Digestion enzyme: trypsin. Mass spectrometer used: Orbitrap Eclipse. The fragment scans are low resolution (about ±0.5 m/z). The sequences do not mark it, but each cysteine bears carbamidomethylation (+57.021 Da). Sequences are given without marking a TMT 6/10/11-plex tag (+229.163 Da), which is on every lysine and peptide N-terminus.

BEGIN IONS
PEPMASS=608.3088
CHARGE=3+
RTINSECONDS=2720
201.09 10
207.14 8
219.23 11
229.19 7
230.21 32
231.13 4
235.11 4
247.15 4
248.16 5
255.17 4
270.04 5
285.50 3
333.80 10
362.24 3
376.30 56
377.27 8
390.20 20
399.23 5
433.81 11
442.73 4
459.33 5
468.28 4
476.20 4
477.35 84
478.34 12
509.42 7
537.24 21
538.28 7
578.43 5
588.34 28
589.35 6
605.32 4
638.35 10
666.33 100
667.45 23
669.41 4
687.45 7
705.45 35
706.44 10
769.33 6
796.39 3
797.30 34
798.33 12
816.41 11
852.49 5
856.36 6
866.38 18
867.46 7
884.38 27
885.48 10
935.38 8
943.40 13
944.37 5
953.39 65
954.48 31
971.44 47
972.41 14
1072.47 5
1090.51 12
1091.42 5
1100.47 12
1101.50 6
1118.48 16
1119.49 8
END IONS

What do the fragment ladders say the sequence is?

For the precursor at m/z 608.3088 in charge state 3+, the neutral mass is 1821.905 Da.

Reading from the C-terminal end, the y series starts at water plus a proton (19.018):
y1 376.30: +357.28 = K(+229.16)
y2 477.35: +101.05 = T
y4 705.45: +228.10 = possibly D + L/I, or E + V, or M + P, or N + N
y5 852.49: +147.04 = F
From the last y ion up to MH+: 970.42 = residues left unassigned

Take a proton (1.007) as the start and read the b series from the N-terminus:
b1 390.20: +389.19 = C(+57.02) with the terminal +229.16
b2 537.24: +147.04 = F
b3 666.33: +129.09 = E
b4 797.30: +130.97 = M
b5 884.38: +87.08 = S
b6 971.44: +87.06 = S
b7 1118.48: +147.04 = F

What the steps support is CFEMSSF(228.10 Da)TK; they leave the rest open.

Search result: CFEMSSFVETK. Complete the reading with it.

228.10: VE, 228.111 by calculation
Its calculated mass is 1821.905 Da, and the precursor gives 1821.905.

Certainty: 0.99
Annotation: 333.80 is b3++; 362.24 is a1; 376.30 is y1; 377.27 is y1 isotope; 390.20 is b1; 433.81 is b5-H2O++; 442.73 is b5++; 459.33 is y2-H2O; 477.35 is y2; 478.34 is y2 isotope; 537.24 is b2; 538.28 is b2 isotope; 588.34 is y3-H2O; 638.35 is a3; 666.33 is b3; 667.45 is b3 isotope; 687.45 is y4-H2O; 705.45 is y4; 706.44 is y4 isotope; 769.33 is a4; 797.30 is b4; 798.33 is b4 isotope; 852.49 is y5; 866.38 is b5-H2O; 867.46 is b5-H2O isotope; 884.38 is b5; 885.48 is b5 isotope; 953.39 is b6-H2O; 954.48 is b6-H2O isotope; 971.44 is b6; 972.41 is b6 isotope; 1100.47 is b7-H2O; 1101.50 is b7-H2O isotope; 1118.48 is b7; 1119.49 is b7 isotope